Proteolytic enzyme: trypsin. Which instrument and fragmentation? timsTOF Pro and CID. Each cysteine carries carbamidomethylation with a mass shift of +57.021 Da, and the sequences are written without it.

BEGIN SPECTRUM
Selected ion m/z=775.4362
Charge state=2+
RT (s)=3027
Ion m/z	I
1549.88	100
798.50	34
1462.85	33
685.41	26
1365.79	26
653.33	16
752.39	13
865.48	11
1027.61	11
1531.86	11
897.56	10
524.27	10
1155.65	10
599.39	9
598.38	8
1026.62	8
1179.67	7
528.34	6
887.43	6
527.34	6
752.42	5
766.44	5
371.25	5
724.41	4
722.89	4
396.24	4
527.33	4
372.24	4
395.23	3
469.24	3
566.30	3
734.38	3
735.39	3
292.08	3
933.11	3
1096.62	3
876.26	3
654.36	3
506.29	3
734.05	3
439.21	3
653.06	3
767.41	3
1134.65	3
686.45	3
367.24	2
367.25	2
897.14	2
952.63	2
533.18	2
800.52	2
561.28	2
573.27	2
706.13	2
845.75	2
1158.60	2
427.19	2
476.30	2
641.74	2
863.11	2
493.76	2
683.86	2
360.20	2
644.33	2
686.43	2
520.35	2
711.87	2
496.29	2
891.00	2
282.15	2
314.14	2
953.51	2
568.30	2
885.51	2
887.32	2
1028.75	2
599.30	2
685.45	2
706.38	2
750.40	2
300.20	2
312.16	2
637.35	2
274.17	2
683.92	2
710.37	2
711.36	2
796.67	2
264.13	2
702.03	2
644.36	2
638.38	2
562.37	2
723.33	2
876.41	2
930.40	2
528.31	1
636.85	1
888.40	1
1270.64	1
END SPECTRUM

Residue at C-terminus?
Arginine (R)

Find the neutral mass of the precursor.
From (m/z − 1.00728) × 2 we get 1548.858 Da.

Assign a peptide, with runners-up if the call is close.
SPPIEEVISAGVVPR
Posterior probability: 0.99

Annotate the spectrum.
371.25: y3 +VPR, 527.34: y5 +GV, 598.38: y6 +A, 685.41: y7 +S, 897.56: y9 +VI, 1155.65: y11 +EE, 1365.79: y13 +PI, 1462.85: y14 +P, 282.15: b3 +SPP, 395.23: b4 +I, 524.27: b5 +E, 752.39: b7 +EV, 865.48: b8 +I, 734.38: b7-H2O, 367.24: a4, 1549.88: precursor, 469.24: internal-PIEE, 568.30: internal-PIEEV

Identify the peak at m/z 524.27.
It is b5 at m/z 524.27: the first 5 residues (SPPIE), charge 1+.

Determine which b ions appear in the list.
b3, b4, b5, b7 and b8.

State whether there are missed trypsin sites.
Missed sites: 0.

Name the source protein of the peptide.
Importin subunit alpha-1 (IMPA1, Q96321), residues 105 to 119.